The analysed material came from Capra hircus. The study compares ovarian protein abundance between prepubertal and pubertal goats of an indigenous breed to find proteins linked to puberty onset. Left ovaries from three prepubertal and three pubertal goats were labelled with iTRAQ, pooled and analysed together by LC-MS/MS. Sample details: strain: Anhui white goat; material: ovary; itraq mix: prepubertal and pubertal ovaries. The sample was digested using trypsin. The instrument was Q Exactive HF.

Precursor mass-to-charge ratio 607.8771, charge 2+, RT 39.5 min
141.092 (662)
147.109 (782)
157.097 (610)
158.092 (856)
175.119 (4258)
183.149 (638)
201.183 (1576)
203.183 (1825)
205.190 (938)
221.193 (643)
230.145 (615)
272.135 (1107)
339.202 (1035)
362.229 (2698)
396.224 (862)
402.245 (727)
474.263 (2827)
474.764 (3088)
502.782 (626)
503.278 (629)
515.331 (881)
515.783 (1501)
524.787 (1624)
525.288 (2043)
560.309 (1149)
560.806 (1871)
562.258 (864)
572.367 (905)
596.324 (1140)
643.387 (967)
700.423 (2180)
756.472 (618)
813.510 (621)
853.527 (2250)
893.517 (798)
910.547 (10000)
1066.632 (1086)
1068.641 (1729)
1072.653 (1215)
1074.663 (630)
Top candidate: (+304.21)-GPIQILNR (high, 99%)
Monoisotopic mass: 1213.7450 Da
Mass error: -4.4 ppm
Bonds covered: 6 of 7
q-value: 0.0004
Interpreted peaks: [(175.119, "y1"), (362.229, "b1"), (853.527, "y7"), (700.423, "b4"), (272.135, "y2-NH3"), (339.202, "int. PIQ"), (643.387, "y5"), (572.367, "b3"), (515.331, "y4"), (158.092, "y1-NH3"), (402.245, "y3"), (813.510, "b5"), (756.472, "y6")]